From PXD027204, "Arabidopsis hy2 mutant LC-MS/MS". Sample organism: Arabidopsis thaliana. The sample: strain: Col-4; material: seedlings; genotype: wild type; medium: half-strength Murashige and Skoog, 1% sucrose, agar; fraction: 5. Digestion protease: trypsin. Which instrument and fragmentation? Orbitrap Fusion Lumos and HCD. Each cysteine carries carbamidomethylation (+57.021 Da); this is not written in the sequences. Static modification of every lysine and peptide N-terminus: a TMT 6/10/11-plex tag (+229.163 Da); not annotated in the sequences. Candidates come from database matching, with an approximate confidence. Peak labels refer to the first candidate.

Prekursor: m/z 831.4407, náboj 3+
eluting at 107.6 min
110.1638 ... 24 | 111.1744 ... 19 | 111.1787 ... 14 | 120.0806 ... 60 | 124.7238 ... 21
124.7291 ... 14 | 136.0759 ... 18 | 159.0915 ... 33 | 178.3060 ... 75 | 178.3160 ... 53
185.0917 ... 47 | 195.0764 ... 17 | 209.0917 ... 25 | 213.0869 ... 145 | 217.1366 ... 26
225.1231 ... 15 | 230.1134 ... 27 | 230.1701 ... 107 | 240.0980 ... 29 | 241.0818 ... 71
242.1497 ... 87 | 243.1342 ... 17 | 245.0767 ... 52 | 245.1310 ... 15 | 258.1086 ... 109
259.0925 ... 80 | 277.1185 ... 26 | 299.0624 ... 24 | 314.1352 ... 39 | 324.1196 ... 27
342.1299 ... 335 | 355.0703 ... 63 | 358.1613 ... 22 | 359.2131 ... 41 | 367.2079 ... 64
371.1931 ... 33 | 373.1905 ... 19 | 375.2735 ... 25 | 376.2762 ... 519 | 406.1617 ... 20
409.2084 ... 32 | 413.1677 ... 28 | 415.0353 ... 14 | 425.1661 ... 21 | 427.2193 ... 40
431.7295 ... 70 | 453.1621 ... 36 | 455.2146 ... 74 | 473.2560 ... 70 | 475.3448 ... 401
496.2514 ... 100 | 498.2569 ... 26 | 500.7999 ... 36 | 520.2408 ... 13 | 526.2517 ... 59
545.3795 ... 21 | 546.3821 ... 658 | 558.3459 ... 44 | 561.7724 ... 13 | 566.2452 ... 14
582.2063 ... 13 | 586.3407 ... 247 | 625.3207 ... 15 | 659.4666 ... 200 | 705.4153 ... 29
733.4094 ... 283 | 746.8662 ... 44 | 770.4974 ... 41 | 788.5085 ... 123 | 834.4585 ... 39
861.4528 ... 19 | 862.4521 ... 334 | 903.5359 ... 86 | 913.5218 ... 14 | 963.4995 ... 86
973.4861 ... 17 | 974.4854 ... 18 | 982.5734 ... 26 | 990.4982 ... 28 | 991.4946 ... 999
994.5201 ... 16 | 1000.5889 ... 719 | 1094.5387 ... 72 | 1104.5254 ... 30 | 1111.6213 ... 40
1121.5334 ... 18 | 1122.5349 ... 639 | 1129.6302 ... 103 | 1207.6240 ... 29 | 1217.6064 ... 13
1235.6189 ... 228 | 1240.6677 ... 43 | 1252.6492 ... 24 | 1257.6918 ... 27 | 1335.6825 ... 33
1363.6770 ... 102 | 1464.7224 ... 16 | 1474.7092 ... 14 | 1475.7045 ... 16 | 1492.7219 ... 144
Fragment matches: y_1 (376.2762), y_2 (475.3448), y_3 (546.3821), y_4 (659.4666), y_5 (788.5085), y_6 (903.5359), y_7 (1000.5889), y_7²⁺ (500.7999), y_8 (1129.6302), y_9 (1257.6918), b_1 (359.2131), b_2 (473.2560), b_3 (586.3407), b_4 (733.4094), b_5 (862.4521), b_6 (991.4946), b_7 (1122.5349), b_8 (1235.6189), b_9 (1363.6770), b_10 (1492.7219), y_5-H2O (770.4974), y_7-H2O (982.5734), y_8-H2O (1111.6213), y_9-NH3 (1240.6677), b_6-H2O (973.4861), b_7-H2O (1104.5254), b_8-H2O (1217.6064), b_10-H2O (1474.7092), b_10-NH3 (1475.7045), a_3 (558.3459), a_4 (705.4153), a_5 (834.4585), a_6 (963.4995), a_7 (1094.5387), a_8 (1207.6240), a_9 (1335.6825), a_10 (1464.7224), internal PD-CO (185.0917), internal PD (213.0869), internal ML-CO (217.1366), internal EI-H2O (225.1231), internal QE-CO (230.1134), internal QE-H2O (240.0980), internal EE-H2O (241.0818), internal LQ (242.1497), internal EI (243.1342), internal DE (245.0767), internal ML (245.1310), internal QE (258.1086), internal EE (259.0925), internal FE (277.1185), internal EPD-H2O (324.1196), internal EPD (342.1299), internal DEI (358.1613), internal LQE (371.1931), internal MLQ (373.1905), internal FEE (406.1617), internal PDEI (455.2146), internal PDEIA (526.2517), internal PDEIAV (625.3207), immonium F (120.0806), cleaved tag (230.1701), b_6-H2O isotope (974.4854)
Match: ENLFEEMLQEPDEIAVK (0.99)
Calculated monoisotopic mass: 2491.2922 Da; Explained intensity: 88%; Bond coverage: 16 of 16; Observed mass: 2491.300 Da; Order taken from the database: none